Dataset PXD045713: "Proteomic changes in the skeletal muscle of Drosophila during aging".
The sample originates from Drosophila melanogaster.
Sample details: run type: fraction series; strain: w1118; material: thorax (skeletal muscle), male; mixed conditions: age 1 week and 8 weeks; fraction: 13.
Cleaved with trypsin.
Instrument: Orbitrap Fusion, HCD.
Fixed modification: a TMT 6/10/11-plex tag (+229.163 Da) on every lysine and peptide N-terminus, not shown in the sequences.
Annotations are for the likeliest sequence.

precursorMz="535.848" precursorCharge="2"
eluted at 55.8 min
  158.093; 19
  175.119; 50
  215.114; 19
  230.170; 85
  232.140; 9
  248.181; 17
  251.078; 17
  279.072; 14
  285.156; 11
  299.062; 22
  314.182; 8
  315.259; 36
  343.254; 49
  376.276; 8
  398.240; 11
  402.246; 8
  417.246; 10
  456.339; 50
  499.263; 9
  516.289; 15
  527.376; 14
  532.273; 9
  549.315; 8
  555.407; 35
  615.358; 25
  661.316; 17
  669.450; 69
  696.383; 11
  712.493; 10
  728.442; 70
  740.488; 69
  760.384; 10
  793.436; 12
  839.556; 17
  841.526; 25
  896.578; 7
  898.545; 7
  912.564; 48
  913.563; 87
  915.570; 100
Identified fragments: y1 (175.119), y2 (232.140), y4 (402.246), y5 (516.289), y6 (615.358), y7 (728.442), b1 (343.254), b2 (456.339), b3 (555.407), b4 (669.450), b5 (740.488), b6 (839.556), b7 (896.578), y1-NH3 (158.093), y2-NH3 (215.114), y3-NH3 (314.182), y5-NH3 (499.263), a1 (315.259), a5 (712.493), int. VNA (285.156), int. LVNA (398.240), cleaved tag (230.170)
Plausible peptides: {"ILVNAVGR": 0.99}
Chemical formula: C45[13C]4H88N13[15N]O12; Explained intensity: 61%; Bond coverage: 7 of 7; Source protein: S-methyl-5'-thioadenosine phosphorylase (Mtap, Q9V813); Location: 256-263; Species: Drosophila melanogaster; Observed mass: 1069.681 Da